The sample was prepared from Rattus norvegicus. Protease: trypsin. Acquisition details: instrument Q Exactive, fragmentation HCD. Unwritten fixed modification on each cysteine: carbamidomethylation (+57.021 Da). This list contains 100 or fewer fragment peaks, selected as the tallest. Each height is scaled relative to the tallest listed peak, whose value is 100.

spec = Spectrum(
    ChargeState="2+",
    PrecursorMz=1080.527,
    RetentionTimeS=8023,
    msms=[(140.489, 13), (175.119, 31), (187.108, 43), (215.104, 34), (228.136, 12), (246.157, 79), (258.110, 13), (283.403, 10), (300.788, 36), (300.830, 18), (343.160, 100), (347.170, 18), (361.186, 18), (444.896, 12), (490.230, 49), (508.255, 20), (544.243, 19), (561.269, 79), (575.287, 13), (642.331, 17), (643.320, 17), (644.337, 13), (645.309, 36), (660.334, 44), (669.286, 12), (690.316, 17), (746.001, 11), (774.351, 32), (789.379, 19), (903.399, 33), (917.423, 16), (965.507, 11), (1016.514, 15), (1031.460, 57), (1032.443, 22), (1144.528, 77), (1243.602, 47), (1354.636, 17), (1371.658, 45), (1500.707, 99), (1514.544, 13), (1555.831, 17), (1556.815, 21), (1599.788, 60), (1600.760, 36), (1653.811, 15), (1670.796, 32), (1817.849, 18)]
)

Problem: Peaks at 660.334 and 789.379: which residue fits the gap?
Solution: Gap 129.045: glutamate (E), residue mass 129.043.

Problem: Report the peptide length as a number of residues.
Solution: 18 amino acid residues.

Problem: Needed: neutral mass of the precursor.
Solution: Result 2159.039 Da; calc: (m/z − 1.00728) × 2.

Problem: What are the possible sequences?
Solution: DVQFAVEQVLQEEHFDAR, firm

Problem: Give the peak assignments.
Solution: 175.119: y1; 246.157: y2; 361.186: y3; 508.255: y4; 645.309: y5; 774.351: y6; 903.399: y7; 1031.460: y8; 1144.528: y9; 1243.602: y10; 1371.658: y11; 1500.707: y12; 1599.788: y13; 1670.796: y14; 1817.849: y15; 215.104: b2; 343.160: b3; 490.230: b4; 561.269: b5; 660.334: b6; 789.379: b7; 917.423: b8; 1016.514: b9; 1354.636: y11-NH3; 1653.811: y14-NH3; 544.243: b5-NH3; 642.331: b6-H2O; 643.320: b6-NH3; 187.108: a2; 228.136: internal VQ; 258.110: internal EQ; 347.170: internal QFA

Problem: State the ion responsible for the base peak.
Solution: m/z 343.160 is b3: the first 3 residues (DVQ), charge 1+.

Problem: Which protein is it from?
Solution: Acylamino-acid-releasing enzyme (Apeh, P13676), residues 562 to 579.

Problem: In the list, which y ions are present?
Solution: y1, y2, y3, y4, y5, y6, y7, y8, y9, y10, y11, y12, y13, y14 and y15.

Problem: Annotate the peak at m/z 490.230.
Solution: You are looking at b4 at m/z 490.230, which corresponds to the first 4 residues (DVQF), charge 1+.